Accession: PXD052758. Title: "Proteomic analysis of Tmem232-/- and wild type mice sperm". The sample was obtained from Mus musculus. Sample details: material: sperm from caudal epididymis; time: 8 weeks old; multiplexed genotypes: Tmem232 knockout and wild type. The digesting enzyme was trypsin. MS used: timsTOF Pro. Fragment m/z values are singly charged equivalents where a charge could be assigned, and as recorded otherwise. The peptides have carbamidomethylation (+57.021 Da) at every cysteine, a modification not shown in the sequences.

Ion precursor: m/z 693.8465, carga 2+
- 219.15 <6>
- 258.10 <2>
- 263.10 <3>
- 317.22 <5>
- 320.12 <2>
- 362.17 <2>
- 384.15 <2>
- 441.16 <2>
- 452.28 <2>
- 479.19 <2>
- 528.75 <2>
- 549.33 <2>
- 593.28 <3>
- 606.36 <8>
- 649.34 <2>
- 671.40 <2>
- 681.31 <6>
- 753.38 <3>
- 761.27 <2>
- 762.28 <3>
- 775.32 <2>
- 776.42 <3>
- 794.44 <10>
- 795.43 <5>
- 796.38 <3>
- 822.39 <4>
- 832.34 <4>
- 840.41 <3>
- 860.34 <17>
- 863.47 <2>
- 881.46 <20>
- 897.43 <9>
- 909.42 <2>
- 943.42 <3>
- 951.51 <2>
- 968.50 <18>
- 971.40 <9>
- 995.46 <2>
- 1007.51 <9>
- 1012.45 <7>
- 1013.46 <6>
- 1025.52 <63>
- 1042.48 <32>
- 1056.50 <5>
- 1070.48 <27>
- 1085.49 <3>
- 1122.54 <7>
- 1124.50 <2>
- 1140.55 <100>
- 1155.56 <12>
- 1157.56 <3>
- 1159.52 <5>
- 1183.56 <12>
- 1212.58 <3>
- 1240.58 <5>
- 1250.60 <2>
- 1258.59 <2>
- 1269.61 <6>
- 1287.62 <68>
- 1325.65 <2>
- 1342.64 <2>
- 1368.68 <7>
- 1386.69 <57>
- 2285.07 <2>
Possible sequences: no peptide assigned
Observed mass: 1385.678 Da